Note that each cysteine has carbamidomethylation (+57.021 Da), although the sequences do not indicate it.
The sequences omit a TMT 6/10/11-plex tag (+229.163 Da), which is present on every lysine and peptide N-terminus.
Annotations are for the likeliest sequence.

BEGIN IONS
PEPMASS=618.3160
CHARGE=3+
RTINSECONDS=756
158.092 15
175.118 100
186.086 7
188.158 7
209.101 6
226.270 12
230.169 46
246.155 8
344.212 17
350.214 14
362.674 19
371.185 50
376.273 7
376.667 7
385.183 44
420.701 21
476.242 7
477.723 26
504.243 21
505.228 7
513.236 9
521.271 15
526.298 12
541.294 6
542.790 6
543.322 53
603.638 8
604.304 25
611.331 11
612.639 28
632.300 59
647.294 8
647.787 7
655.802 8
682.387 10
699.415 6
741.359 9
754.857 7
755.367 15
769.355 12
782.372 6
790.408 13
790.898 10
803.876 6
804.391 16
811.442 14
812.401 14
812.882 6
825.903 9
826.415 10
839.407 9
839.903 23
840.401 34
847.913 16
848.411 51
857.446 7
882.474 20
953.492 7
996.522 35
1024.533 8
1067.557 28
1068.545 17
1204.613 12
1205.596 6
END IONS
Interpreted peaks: 175.118 -> y1+, 246.155 -> y2+, 543.322 -> y5+, 699.415 -> y6+, 350.214 -> y6++, 542.790 -> y10++, 611.331 -> y11++, 755.367 -> y13++, 344.212 -> b1+, 504.243 -> b2+, 632.300 -> b3+, 769.355 -> b4+, 385.183 -> b4++, 840.401 -> b5+, 420.701 -> b5++, 477.723 -> b6++, 513.236 -> b7++, 655.802 -> b9++, 754.857 -> b11++, 804.391 -> b12++, 839.903 -> b13++, 158.092 -> y1-NH3+, 526.298 -> y5-NH3+, 682.387 -> y6-NH3+, 811.442 -> y7-NH3+, 882.474 -> y8-NH3+, 996.522 -> y9-NH3+, 1067.557 -> y10-NH3+, 1204.613 -> y11-NH3+, 376.667 -> b4-NH3++, 647.294 -> b9-NH3++, 476.242 -> a2+, 604.304 -> a3+, 741.359 -> a4+, 812.401 -> a5+, 612.639 -> precursor-NH3+++, 186.086 -> internal AN, 209.101 -> internal HA, 230.169 -> whole tag
Call: NCQHANAERPTVAR
How sure: 99%
Error: -3.4 ppm | Matched intensity: 72% | Bond coverage: 12 of 13 | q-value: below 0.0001 | Species: Homo sapiens | Order not fixed by the main ion series: P10-T11

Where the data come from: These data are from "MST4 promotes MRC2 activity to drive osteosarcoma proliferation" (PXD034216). This sample is of Homo sapiens origin. Experimental condition: strain: SaOS-2; material: osteosarcoma cells; tmt mix: MST4 overexpression and empty vector control, three replicates each. For digestion, trypsin was used. Instrument: Orbitrap Fusion (fragmentation by HCD).